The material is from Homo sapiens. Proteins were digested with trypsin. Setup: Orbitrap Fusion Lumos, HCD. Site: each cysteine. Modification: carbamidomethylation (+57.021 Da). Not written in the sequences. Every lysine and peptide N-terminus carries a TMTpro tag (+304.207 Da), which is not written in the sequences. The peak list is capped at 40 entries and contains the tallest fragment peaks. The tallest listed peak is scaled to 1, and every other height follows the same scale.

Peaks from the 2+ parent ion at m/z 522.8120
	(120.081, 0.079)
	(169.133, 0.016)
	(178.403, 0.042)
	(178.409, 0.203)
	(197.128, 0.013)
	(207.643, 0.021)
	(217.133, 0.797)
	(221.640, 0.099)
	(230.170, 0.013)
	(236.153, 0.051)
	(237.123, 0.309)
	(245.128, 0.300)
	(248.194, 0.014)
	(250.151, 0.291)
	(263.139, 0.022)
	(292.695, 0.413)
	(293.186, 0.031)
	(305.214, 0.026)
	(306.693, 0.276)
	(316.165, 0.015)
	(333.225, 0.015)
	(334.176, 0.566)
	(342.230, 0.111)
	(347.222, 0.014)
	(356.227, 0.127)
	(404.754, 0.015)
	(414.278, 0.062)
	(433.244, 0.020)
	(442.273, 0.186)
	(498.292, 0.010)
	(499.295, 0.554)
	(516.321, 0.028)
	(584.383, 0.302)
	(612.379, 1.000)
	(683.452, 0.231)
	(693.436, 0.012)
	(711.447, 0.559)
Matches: {"HGLVPFA": "98%"}
PTMs: only the fixed ones | Formula: C44[13C]7H78N10[15N]2O11 | Calculated monoisotopic mass: 1043.6089 Da | Error: +0.6 ppm | Share of listed intensity explained: 76% | Bonds covered: 5 of 6 | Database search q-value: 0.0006 | Source protein: Serine/arginine-rich splicing factor 9 (SRSF9, Q13242) | Location: 49-55 | Organism: Homo sapiens | Measured neutral mass: 1043.609 Da
Explained peaks:
	(120.081, 0.079) imm. F
	(169.133, 0.016) VP-CO internal
	(178.403, 0.042) unassigned
	(178.409, 0.203) unassigned
	(197.128, 0.013) VP internal
	(207.643, 0.021) unassigned
	(217.133, 0.797) PF-CO internal
	(221.640, 0.099) unassigned
	(230.170, 0.013) unassigned
	(236.153, 0.051) unassigned
	(237.123, 0.309) y2
	(245.128, 0.300) PF internal
	(248.194, 0.014) unassigned
	(250.151, 0.291) unassigned
	(263.139, 0.022) unassigned
	(292.695, 0.413) unassigned
	(293.186, 0.031) unassigned
	(305.214, 0.026) whole tag
	(306.693, 0.276) unassigned
	(316.165, 0.015) y3-H2O
	(333.225, 0.015) unassigned
	(334.176, 0.566) y3
	(342.230, 0.111) unassigned
	(347.222, 0.014) b4-H2O²⁺
	(356.227, 0.127) b4²⁺
	(404.754, 0.015) b5²⁺
	(414.278, 0.062) a1
	(433.244, 0.020) y4
	(442.273, 0.186) b1
	(498.292, 0.010) unassigned
	(499.295, 0.554) b2
	(516.321, 0.028) unassigned
	(584.383, 0.302) a3
	(612.379, 1.000) b3
	(683.452, 0.231) a4
	(693.436, 0.012) b4-H2O
	(711.447, 0.559) b4